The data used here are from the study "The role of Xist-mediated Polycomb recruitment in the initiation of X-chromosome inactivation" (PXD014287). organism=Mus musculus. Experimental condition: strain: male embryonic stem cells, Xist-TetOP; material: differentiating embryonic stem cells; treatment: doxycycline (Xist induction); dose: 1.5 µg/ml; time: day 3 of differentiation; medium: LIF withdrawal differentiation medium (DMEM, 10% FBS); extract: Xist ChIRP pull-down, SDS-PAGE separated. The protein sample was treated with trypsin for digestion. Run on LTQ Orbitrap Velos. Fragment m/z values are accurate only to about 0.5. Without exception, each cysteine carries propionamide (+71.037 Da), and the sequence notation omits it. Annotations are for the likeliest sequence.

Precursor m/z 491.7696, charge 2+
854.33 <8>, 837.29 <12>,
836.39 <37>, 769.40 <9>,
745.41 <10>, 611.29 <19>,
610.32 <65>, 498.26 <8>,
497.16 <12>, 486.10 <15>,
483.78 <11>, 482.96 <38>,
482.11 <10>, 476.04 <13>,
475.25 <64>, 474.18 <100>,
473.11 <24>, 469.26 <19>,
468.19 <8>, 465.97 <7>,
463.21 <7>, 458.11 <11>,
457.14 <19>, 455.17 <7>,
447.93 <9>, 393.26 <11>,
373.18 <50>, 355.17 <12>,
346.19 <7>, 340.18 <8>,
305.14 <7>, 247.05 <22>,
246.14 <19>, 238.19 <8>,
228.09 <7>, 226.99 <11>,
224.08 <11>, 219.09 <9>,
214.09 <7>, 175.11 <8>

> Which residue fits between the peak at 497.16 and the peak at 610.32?
The gap equals 113.16 and corresponds to leucine or isoleucine (L/I), which has a residue mass of 113.08.

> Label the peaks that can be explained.
* 214.09 = b2+
* 340.18 = a4+
* 355.17 = y3-H2O+
* 373.18 = y3+
* 463.21 = y8++
* 468.19 = y4-H2O+
* 469.26 = y4-NH3+ or a5+
* 482.96 = precursor-H2O++
* 497.16 = b5+
* 610.32 = b6+
* 611.29 = b6+ M+1
* 769.40 = y7+
* 836.39 = b8+
* 837.29 = b8+ M+1

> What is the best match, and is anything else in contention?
{"GRGPELPEK": "almost certain"}

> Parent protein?
Zinc finger CCCH domain-containing protein 13 (Zc3h13, E9Q784), residues 626 to 634.

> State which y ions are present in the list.
y3, y7 and y8.

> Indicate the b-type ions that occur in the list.
b2, b5, b6 and b8.